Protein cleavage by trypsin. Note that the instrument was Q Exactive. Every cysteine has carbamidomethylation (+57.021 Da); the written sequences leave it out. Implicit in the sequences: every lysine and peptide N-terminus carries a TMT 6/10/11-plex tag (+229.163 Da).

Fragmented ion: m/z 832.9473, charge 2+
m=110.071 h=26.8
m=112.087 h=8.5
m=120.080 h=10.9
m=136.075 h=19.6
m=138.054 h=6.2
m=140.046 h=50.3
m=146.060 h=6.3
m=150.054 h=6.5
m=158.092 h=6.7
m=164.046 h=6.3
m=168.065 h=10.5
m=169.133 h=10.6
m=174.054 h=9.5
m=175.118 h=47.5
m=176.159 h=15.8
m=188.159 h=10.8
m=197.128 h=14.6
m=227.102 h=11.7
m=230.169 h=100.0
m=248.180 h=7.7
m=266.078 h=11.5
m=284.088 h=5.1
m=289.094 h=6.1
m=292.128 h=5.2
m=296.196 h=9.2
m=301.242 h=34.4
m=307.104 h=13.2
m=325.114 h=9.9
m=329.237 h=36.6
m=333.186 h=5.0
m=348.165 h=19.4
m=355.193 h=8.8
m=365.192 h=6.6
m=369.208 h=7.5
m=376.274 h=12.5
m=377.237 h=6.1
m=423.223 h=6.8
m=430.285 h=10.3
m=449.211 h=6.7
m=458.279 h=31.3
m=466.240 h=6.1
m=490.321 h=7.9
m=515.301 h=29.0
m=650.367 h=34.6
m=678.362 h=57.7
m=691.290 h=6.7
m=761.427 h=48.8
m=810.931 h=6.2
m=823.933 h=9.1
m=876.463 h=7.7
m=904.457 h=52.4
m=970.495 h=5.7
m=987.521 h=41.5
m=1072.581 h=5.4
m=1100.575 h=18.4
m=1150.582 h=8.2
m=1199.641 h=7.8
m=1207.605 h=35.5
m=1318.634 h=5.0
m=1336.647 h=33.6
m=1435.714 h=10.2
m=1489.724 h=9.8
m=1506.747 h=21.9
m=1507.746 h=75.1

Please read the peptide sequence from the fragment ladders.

The precursor ion (m/z 832.9473, charge 2+) has a neutral mass of 1663.880 Da.

y series, read from the C-terminus, beginning at water plus a proton (19.018):
y1 175.118: +156.100 = R
y2 365.192: +190.074 = W(+3.99)
y3 466.240: +101.048 = T
y 761.427: +295.187 = an unread stretch
y 987.521: +226.094 = a gap, perhaps E + P
y 1150.582: +163.061 = Y
y 1207.605: +57.023 = G
y 1336.647: +129.042 = E
Whole peptide (MH+) minus the last y ion: 328.24 = V with the terminal +229.16

Stepping through the b ions from the N-terminus, beginning from a proton (1.007):
b1 329.237: +328.230 = V with the terminal +229.16
b2 458.279: +129.042 = E
b3 515.301: +57.022 = G
b4 678.362: +163.061 = Y
b6 904.457: +226.095 = a gap, perhaps E + P
b8 1100.575: +196.118 = a gap, perhaps P + V
b9 1199.641: +99.066 = V
From: last b ion; to: whole peptide (MH+ - H2O); difference: 447.24 = an unread stretch

So far the sequence reads VEGY{226.095}{196.118}VTW(kyn)R, with masses in place of the unread parts.

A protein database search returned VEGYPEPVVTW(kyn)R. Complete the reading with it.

226.095: PE, 226.095 by calculation
196.118: PV, 196.121 by calculation
Its calculated mass is 1663.877 Da, and the precursor gives 1663.880.

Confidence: good
Peak annotations: {"intact tag": 230.169, "b4": 678.362, "b6": 904.457, "y6": 761.427, "y1": 175.118, "y8": 987.521, "b1": 329.237, "y10": 1207.605, "a4": 650.367, "a1": 301.242, "y11": 1336.647, "b2": 458.279, "b3": 515.301, "imm Y": 136.075, "y2-NH3": 348.165, "b8": 1100.575, "int PV": 197.128, "int PE": 227.102, "int PV-CO": 169.133, "a2": 430.285, "int PVV": 296.196, "precursor-H2O²⁺": 823.933, "imm R-NH3": 112.087, "y9": 1150.582, "b9": 1199.641, "a6": 876.463, "int PEPV": 423.223, "y3-NH3": 449.211, "y1-NH3": 158.092, "y2": 365.192, "y3": 466.240, "y8-NH3": 970.495, "a8": 1072.581, "int TW(kyn)": 292.128, "y11-H2O": 1318.634}